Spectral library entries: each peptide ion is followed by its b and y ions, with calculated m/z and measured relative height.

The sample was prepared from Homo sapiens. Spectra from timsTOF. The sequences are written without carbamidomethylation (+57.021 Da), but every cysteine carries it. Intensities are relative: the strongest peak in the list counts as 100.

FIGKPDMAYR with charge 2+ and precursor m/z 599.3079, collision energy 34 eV
409.22 <45> (y3),
446.28 <29> (b4),
540.26 <65> (y4),
543.33 <81> (b5),
655.29 <100> (y5),
752.34 <81> (y6),
880.43 <40> (y7),
937.46 <30> (y8)

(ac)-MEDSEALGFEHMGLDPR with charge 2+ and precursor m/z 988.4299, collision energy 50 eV
272.17 <100> (y2),
303.10 <23> (b2),
418.13 <68> (b3),
505.16 <34> (b4),
557.30 <68> (y5),
688.34 <35> (y6),
705.24 <41> (b6),
818.32 <47> (b7),
825.40 <23> (y7),
954.45 <47> (y8),
1158.54 <14> (y10),
1271.62 <8> (y11),
1704.69 <30> (b15)

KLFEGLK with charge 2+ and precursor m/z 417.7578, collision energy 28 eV
317.22 <100> (y3),
389.25 <46> (b3),
446.26 <16> (y4),
518.30 <19> (b4),
575.32 <14> (b5),
593.33 <63> (y5),
688.40 <34> (b6),
706.41 <85> (y6)

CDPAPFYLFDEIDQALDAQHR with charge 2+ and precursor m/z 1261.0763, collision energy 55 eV
373.12 <87> (b3),
440.24 <100> (y3),
511.27 <54> (y4),
810.42 <57> (y7),
1053.51 <46> (y9)

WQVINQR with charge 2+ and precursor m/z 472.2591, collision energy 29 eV
315.15 <30> (b2),
414.21 <14> (b3),
417.22 <17> (y3),
527.30 <5> (b4),
530.30 <48> (y4),
629.37 <100> (y5),
757.43 <18> (y6)

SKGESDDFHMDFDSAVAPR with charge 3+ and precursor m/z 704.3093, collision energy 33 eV
272.17 <19> (y2),
343.21 <45> (y3),
402.20 <9> (b4),
442.28 <31> (y4),
502.21 <41> (b9++),
513.31 <39> (y5),
554.76 <38> (y10++),
567.73 <31> (b10++),
600.35 <48> (y6),
604.26 <24> (b6),
623.29 <43> (y11++),
625.24 <37> (b11++),
696.82 <33> (y12++),
698.78 <44> (b12++),
715.37 <36> (y7),
719.28 <25> (b7),
754.34 <42> (y13++),
756.29 <42> (b13++),
799.81 <65> (b14++),
811.85 <36> (y14++),
855.36 <29> (y15++),
862.44 <14> (y8),
866.35 <25> (b8),
884.86 <24> (b16++),
919.89 <61> (y16++),
920.38 <20> (b17++),
948.40 <100> (y17++),
977.47 <41> (y9),
1108.51 <16> (y10),
1245.57 <26> (y11)

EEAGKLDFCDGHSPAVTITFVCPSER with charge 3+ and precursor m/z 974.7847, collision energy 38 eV
488.25 <29> (y4),
515.25 <18> (b5),
628.33 <18> (b6),
723.80 <66> (b13++),
747.35 <56> (y6),
782.40 <47> (y14++),
807.85 <47> (b15++),
857.38 <34> (b16++),
894.41 <47> (y7),
907.90 <100> (b17++),
995.46 <25> (y8),
1090.50 <63> (y19++),
1108.55 <36> (y9),
1209.59 <25> (y10),
1218.05 <49> (b22++)

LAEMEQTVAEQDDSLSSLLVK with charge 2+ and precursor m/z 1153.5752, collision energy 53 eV
574.25 <33> (b5),
646.41 <70> (y6),
702.31 <39> (b6),
846.53 <16> (y8),
902.43 <100> (b8),
1076.58 <33> (y10),
1404.72 <35> (y13)

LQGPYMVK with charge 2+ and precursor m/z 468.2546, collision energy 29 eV
246.18 <50> (y2),
377.22 <41> (y3),
540.29 <66> (y4),
637.34 <40> (y5),
694.36 <100> (y6),
789.40 <22> (b7),
822.42 <45> (y7)

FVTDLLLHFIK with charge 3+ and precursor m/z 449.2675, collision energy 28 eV
407.27 <27> (y3),
544.32 <91> (y4),
599.86 <65> (y10++),
657.41 <97> (y5),
770.49 <68> (y6),
998.60 <100> (y8),
1099.65 <33> (y9)

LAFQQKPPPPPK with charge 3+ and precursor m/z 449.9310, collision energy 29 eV
341.22 <100> (y3),
438.27 <63> (y4),
535.32 <68> (y5),
632.38 <58> (y6),
760.47 <23> (y7),
888.53 <69> (y8)

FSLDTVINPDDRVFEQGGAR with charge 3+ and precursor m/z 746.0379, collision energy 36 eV
348.19 <38> (b3),
463.22 <46> (b4),
488.26 <56> (y5),
564.27 <67> (b5),
663.33 <53> (b6),
673.83 <65> (y12++),
730.85 <100> (y13++),
787.39 <81> (y14++),
836.92 <87> (y15++),
887.45 <57> (y16++),
944.96 <73> (y17++),
1001.50 <63> (y18++)

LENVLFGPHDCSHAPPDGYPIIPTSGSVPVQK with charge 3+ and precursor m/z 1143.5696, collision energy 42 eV
357.18 <51> (b3),
471.29 <64> (y4),
716.40 <36> (b6),
773.42 <48> (b7),
926.50 <78> (y18++),
962.01 <65> (y19++),
999.55 <45> (y10),
1053.97 <100> (b19++),
1102.50 <8> (b20++),
1122.56 <96> (b10),
1215.58 <50> (b22++),
1264.11 <66> (b23++),
1322.77 <25> (y13),
1357.16 <74> (y26++)